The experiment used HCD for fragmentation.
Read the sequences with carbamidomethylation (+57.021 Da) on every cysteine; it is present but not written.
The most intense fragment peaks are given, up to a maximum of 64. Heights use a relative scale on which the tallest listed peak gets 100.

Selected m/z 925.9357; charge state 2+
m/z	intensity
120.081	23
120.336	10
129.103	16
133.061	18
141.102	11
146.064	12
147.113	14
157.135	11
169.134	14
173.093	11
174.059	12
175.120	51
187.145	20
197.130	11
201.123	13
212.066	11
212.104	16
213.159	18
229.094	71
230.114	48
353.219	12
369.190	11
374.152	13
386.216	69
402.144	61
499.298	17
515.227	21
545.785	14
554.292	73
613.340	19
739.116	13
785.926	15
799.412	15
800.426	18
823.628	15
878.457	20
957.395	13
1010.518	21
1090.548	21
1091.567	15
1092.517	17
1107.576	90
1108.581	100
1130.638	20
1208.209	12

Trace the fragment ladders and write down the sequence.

The neutral mass calculated from the precursor m/z 925.9357 and charge 2+ is 1849.857 Da.

y ladder, starting at 19.018 for water plus a proton, read from the C-terminus:
y1 133.061: +114.043 = N
y2 230.114: +97.053 = P
y3 386.216: +156.102 = R
y4 499.298: +113.082 = L/I
y5 613.340: +114.042 = N
y6 799.412: +186.072 = W
y8 1010.518: +211.106 = a gap, perhaps N + P
y9 1107.576: +97.058 = P
From the final y ion to the full peptide (MH+): 743.29 = a gap that this step does not resolve

b fragments, read from the N-terminus, starting with one proton (1.007):
b1 174.059: +173.052 = M with the terminal +42.01
b3 402.144: +228.085 = a gap, perhaps M + P, or N + N
b4 515.227: +113.083 = L/I

Between the cleavages of b 515.227 and y 1107.576, by the precursor mass: 229.07 = a gap, perhaps D + N

The steps fix [Acetyl]-M<228.085>L<229.07>P<211.106>WNLRPN, where a mass stands for residues that they leave open. Read L as L or I.

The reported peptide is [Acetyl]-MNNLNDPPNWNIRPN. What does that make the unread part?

The gap of 228.085 is NN, calculated 228.086.
The gap of 229.07 is ND, calculated 229.070.
The gap of 211.106 is PN, calculated 211.096.
Calculated mass 1849.853 Da; observed 1849.857 Da.

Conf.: confident, 99%
Annotated peaks:
133.061 → y_1
146.064 → a_1
174.059 → b_1
212.104 → y_2-H2O
229.094 → internal NN
230.114 → y_2
369.190 → y_3-NH3
374.152 → a_3
386.216 → y_3
402.144 → b_3
499.298 → y_4
515.227 → b_4
545.785 → y_9-NH3++
554.292 → y_9++
613.340 → y_5
799.412 → y_6
1010.518 → y_8
1090.548 → y_9-NH3
1107.576 → y_9
1108.581 → y_9 M+1